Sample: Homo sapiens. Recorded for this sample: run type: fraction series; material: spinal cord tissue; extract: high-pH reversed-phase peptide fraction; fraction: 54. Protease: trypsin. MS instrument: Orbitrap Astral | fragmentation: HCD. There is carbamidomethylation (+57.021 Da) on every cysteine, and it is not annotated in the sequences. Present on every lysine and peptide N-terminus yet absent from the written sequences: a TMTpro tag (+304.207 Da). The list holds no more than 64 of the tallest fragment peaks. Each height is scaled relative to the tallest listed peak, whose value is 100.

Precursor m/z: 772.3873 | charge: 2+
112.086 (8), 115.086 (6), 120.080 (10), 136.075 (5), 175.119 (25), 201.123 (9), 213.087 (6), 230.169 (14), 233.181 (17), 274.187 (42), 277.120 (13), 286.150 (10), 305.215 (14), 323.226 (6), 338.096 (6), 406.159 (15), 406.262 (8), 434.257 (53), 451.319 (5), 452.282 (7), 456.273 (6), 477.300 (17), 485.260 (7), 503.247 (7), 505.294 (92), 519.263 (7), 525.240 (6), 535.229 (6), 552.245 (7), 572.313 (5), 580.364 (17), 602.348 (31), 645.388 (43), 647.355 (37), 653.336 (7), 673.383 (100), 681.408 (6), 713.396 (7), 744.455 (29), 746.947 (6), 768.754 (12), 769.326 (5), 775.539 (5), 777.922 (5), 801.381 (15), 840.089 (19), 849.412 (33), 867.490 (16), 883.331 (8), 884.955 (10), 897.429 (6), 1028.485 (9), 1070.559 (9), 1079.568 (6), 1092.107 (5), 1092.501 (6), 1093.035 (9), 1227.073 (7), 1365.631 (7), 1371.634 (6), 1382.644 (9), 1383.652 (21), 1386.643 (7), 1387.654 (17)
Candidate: FQDSDMLEVR (near certain, 99%)
Calculated monoisotopic mass: 1542.7673 Da | Error: -4.7 ppm | Bond coverage: 5 of 9 | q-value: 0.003 | Protein: Dihydroorotate dehydrogenase (quinone), mitochondrial (DHODH, Q02127) | Observed mass: 1542.760 Da
Explained peaks: y1 +R 175.119, y2 +V 274.187, y5 +MLE 647.355, y7 +SD 849.412, y9 +QD 1092.501, b1 +F 452.282, b5 897.429, immonium R-NH3 112.086, immonium F 120.080, intact tag 305.215